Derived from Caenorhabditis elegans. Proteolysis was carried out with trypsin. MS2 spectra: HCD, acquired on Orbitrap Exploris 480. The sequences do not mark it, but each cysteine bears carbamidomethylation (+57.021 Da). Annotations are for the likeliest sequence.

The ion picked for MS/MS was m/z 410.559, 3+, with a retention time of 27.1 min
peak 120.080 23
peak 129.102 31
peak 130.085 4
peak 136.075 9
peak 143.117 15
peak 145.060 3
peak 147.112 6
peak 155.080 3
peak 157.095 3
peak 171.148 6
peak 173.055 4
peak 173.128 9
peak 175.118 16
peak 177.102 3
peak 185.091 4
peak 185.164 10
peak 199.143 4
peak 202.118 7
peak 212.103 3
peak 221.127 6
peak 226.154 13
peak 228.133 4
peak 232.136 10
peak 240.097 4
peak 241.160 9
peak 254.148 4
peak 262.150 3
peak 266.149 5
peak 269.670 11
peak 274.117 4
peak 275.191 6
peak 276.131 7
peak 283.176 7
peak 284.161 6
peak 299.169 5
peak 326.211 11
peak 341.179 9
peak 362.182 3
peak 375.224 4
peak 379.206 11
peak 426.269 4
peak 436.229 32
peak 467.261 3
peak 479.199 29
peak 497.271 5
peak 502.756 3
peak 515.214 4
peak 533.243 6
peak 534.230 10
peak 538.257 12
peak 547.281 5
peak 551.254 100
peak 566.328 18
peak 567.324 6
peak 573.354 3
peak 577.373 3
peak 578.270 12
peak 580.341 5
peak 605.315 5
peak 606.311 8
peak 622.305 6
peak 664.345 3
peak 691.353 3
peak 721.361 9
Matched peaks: y1+ +R = 175.118 | y2+ +G = 232.136 | y3+ +F = 379.206 | y4+ +G = 436.229 | y5+ +N(deam) = 551.254 | y5++ = 276.131 | y6+ +I = 664.345 | y7+ +G = 721.361 | y10++ +PSV = 502.756 | b2+ +PK = 226.154 | b6+ = 566.328 | y3-NH3+ = 362.182 | y5-NH3+ = 534.230 | internal VG-CO = 129.102 | internal N(deam)G-CO = 145.060 | internal VG = 157.095 | internal N(deam)G = 173.055 | internal PS = 185.091 | internal PSV-H2O = 266.149 | internal PSV = 284.161 | internal PSVG = 341.179 | imm F = 120.080
Top hit: PKPSVGIN(deam)GFGR - confident
PTMs: deamidation on N8 | Calculated monoisotopic mass: 1228.6564 Da | Matched intensity: 54% | Backbone bonds with an ion: 8 of 11 | From protein: Glyceraldehyde-3-phosphate dehydrogenase 2 (gpd-2, P17329) | Species: Caenorhabditis elegans